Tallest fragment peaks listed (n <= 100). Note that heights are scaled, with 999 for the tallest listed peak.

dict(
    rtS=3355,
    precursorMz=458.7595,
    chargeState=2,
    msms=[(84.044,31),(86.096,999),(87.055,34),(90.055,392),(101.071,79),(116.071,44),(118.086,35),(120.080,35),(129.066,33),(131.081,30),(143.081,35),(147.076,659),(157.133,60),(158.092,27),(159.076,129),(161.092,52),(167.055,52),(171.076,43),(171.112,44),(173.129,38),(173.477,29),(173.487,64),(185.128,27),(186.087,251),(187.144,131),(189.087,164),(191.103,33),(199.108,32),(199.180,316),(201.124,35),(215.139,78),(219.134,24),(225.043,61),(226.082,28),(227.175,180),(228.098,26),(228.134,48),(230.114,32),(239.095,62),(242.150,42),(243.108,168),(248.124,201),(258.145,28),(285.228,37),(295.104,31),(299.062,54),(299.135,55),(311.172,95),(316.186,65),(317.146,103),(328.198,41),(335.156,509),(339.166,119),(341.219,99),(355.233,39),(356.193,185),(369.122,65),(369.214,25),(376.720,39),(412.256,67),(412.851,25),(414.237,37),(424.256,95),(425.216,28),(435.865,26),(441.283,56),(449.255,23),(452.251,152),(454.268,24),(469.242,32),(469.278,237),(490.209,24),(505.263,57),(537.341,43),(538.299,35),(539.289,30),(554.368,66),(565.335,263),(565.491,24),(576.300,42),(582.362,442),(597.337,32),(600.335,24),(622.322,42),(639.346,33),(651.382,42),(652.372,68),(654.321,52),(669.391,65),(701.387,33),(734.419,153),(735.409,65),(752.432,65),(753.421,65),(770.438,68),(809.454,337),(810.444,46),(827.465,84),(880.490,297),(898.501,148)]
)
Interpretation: ILNAGLSTGA
Match confidence: 99%
Other candidates: none
Formula: C39H69N11O14
Peak annotations:
mz,ion
86.096,L/I immonium
147.076,y2
335.156,y4
582.362,b6
90.055,y1
809.454,b9-H2O
199.180,a2
565.335,b6-NH3
186.087,int NA
469.278,b5
248.124,y3
356.193,int LNAG
227.175,b2
243.108,int NAG
189.087,int ST
452.251,b5-NH3
159.076,int TG
317.146,y4-H2O
341.219,b3
827.465,b9
652.372,b7-NH3
770.438,b8
412.256,b4
554.368,a6
752.432,b8-H2O
753.421,b8-NH3
669.391,b7
505.263,y6
441.283,a5
161.092,int ST-CO
228.134,int LN
810.444,b9-NH3
171.112,int GL
171.076,int ST-H2O
576.300,y7
242.150,int AGL
651.382,b7-H2O
173.129,int LS-CO
201.124,int LS
87.055,N immonium
129.066,y2-H2O
230.114,y3-H2O
131.081,int TG-CO
258.145,int GLS
158.092,int NA-CO

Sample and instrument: The sample comes from Homo sapiens. Take into account that no protease digestion was applied to these peptides. The instrument used was Orbitrap Fusion.